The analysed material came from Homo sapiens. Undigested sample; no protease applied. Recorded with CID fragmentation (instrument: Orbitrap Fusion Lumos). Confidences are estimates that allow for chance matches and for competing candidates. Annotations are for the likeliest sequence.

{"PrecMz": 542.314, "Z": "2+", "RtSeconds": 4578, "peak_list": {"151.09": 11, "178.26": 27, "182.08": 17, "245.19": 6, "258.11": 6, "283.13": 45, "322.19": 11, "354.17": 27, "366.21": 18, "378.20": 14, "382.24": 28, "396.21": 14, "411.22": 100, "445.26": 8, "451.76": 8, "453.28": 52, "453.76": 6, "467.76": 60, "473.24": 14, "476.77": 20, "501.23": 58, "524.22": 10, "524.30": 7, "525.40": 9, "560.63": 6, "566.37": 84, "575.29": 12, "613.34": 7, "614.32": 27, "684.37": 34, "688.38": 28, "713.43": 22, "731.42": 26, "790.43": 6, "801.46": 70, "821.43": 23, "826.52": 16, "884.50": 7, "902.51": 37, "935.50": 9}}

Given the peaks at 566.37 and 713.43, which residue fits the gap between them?
Gap of 147.06 observed, consistent with residue mass 147.07 for phenylalanine (F).

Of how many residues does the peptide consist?
9 residues.

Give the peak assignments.
245.19 y2 +IL; 382.24 y3 +H; 453.28 y4 +A; 566.37 y5 +L; 713.43 y6 +F; 826.52 y7 +L; 258.11 b2 +QE; 476.77 b8 2+; 354.17 b3-NH3; 501.23 b4-NH3; 613.34 b5-H2O; 614.32 b5-NH3; 684.37 b6-H2O; 821.43 b7-H2O; 411.22 b7-H2O 2+; 935.50 b8-NH3; 467.76 b8-H2O 2+; 322.19 int(LAH)

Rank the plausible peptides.
QELFLAHIL
Probability correct: 99%
Lower-ranked matches: n/a

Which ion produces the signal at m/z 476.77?
The ion observed at m/z 476.77 is b8 2+. It represents the first 8 residues (QELFLAHI), charge 2+.